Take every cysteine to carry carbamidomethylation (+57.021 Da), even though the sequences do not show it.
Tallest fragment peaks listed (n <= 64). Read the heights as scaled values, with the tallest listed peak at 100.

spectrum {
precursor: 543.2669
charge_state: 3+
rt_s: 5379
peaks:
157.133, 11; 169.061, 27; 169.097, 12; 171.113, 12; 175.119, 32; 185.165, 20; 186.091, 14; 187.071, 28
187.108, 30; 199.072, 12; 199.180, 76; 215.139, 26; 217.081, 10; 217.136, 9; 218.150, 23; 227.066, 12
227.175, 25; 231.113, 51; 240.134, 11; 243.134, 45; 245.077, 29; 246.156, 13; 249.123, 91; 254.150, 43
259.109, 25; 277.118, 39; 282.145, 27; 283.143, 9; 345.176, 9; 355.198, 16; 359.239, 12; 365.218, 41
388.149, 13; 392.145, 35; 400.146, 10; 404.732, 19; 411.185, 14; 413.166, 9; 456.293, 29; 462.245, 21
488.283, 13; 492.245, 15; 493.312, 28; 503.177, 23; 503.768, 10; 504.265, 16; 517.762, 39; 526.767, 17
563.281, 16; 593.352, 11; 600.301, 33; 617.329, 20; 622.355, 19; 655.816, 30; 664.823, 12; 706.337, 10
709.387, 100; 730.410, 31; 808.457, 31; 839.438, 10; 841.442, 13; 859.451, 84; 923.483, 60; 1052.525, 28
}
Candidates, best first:
* EGLEFEDVSEKFAK (0.99)
Chemical formula: C73H110N16O26
Theoretical neutral mass: 1626.7777 Da
Error: +0.7 ppm
Explained intensity: 41%
Bond coverage: 11 of 13
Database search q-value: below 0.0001
From protein: Uncharacterized protein (SPO1185, Q5LU73)
Residues: 242-255
Measured neutral mass: 1626.779 Da
Order not fixed by the main ion series: E1-G2, A13-K14
Annotation: b2-18 at 169.061, b2 at 187.071, y2 at 218.150, b3-18 at 282.145, internal SEK at 345.176, y6(2+) at 355.198, y3 at 365.218, internal FED at 392.145, y7(2+) at 404.732, b4-18 at 411.185, y8(2+) at 462.245, internal SEKF at 492.245, y4 at 493.312, y9-18(2+) at 517.762, y9(2+) at 526.767, y10(2+) at 600.301, y5 at 622.355, y11-18(2+) at 655.816, y11(2+) at 664.823, y6 at 709.387, y7 at 808.457, y8 at 923.483, y9 at 1052.525

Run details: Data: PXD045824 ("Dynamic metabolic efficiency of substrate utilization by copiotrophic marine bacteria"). Species listed for the study: Alteromonas macleodii and Ruegeria pomeroyi DSS-3. Sample conditions: strain: DSS-3; material: cells; medium: glucose + acetate. The proteins had been digested by trypsin. Run on Orbitrap Fusion.